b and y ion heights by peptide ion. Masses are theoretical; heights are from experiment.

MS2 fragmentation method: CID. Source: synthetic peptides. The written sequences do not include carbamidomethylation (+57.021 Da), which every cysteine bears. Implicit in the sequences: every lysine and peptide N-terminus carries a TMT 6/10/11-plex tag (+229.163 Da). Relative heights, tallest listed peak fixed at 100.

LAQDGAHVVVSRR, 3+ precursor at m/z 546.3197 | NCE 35
175.119 8 y1
331.220 1 y2
343.254 4 b1
358.232 2 y6^2
414.291 3 b2
418.252 8 y3
426.762 5 y7^2
461.751 50 b7^2
490.791 100 y9^2
511.285 17 b8^2
517.320 10 y4
560.819 11 b9^2
610.353 5 b10^2
612.334 3 y11^2
616.389 15 y5
647.852 10 y12^2
653.869 3 b11^2
657.377 53 b4
714.398 4 b5
715.457 6 y6
731.920 42 b12^2
785.435 20 b6
922.494 2 b7

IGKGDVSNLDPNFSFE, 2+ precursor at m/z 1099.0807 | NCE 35
343.254 2 b1
529.229 2 y4
615.366 5 b8^2
643.272 2 y5
671.908 3 b9^2
729.422 100 b10^2
740.325 34 y6
757.534 3 b3
777.948 5 b11^2
814.555 3 b4
834.970 15 b12^2
855.352 4 y7
899.446 2 y14^2
908.504 20 b13^2
927.957 2 y15^2
929.582 23 b5
952.020 13 b14^2
968.436 12 y8
1025.554 11 b15^2
1028.651 6 b6
1082.479 4 y9
1115.682 6 b7
1169.511 1 y10
1229.725 5 b8
1268.579 2 y11
1342.809 9 b9
1440.628 3 y13
1457.836 76 b10
1854.907 2 y15

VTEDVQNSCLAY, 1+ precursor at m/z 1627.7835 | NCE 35
559.329 14 b3
674.356 100 b4
773.424 40 b5
855.367 3 y7
901.483 43 b6
954.435 2 y8
1015.526 37 b7
1102.558 33 b8
1262.588 27 b9
1375.672 48 b10
1446.710 66 b11